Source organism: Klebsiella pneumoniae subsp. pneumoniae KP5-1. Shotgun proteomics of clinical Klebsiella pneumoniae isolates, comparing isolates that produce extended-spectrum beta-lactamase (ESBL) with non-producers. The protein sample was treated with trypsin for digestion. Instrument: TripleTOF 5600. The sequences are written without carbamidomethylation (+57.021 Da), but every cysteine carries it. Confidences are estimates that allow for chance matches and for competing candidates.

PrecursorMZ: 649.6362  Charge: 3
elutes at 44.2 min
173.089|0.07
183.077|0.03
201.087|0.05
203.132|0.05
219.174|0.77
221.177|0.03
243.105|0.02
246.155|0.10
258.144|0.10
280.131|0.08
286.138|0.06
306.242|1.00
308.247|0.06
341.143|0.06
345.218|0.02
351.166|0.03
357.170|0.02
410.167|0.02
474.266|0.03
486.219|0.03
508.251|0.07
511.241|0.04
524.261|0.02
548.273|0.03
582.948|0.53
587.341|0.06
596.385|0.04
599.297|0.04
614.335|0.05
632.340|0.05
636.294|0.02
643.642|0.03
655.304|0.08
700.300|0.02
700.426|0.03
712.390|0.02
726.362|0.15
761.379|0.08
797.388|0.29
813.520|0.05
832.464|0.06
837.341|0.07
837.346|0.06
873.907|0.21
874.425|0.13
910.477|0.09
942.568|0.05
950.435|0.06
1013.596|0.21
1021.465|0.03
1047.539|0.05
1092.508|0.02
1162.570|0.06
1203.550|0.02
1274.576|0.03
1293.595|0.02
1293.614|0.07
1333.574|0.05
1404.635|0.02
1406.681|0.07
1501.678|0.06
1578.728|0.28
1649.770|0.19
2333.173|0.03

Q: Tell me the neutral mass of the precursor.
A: Multiplying (m/z − 1.00728) by 3 gives a neutral mass of 1945.887 Da.

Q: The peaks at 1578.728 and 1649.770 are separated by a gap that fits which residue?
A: The difference is 71.042, which corresponds to alanine (A), residue mass 71.037.

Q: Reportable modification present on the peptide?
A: The answer is no.

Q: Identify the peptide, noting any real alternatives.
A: EAPAGDIMDHIAAFFDAR, high, 99%

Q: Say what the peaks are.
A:
246.155  y2
508.251  y4
655.304  y5
726.362  y6
797.388  y7
910.477  y8
1047.539  y9
524.261  y9++
1162.570  y10
1293.595  y11
1406.681  y12
761.379  y13++
1578.728  y14
1649.770  y15
873.907  y16++
582.948  y16+++
201.087  b2
183.077  b2-H2O
280.131  b3-H2O
351.166  b4-H2O
636.294  b7-H2O
1203.550  b12-H2O
1274.576  b13-H2O
173.089  a2
643.642  parent-H2O+++
286.138  internal-GDI
341.143  internal-PAGD
357.170  internal-AGDI
410.167  internal-FFD